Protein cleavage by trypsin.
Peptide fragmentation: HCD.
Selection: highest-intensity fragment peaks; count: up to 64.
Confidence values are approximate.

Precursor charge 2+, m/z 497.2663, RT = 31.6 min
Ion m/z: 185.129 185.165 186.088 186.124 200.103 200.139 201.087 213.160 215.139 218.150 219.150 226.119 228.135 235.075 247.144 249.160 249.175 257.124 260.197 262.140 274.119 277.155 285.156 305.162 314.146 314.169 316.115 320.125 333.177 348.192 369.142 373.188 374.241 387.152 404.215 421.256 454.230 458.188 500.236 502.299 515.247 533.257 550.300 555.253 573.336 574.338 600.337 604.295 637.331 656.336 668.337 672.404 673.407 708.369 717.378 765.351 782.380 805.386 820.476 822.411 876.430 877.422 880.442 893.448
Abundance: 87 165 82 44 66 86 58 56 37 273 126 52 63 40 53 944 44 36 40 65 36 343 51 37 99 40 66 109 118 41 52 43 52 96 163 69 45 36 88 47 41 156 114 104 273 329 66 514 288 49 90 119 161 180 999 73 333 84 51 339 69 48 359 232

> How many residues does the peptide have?
Residue count: 9.

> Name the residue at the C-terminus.
K, lysine.

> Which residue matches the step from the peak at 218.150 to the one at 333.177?
Spacing 115.027 -> aspartate (D), residue mass 115.027.

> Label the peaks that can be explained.
LA internal = 185.13, y2-H2O = 200.14, AE internal = 201.09, y2 = 218.15, a2 = 249.16, b2 = 277.16, LAE internal = 314.17, EAD internal = 316.12, y3 = 333.18, YLA internal = 348.19, AEAD internal = 387.15, y4 = 404.22, y5-H2O = 515.25, y5 = 533.26, y6 = 604.30, y7 = 717.38, y8 = 880.44

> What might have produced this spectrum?
IYLAEADAK
P(correct): 99%
Probable second peptide in the scan: GDFVAQNIK/2 at m/z 496.26, with y2 = 260.20, b3 = 320.13, y3 = 374.24, y4 = 502.30, y5 = 573.34, y6 = 672.40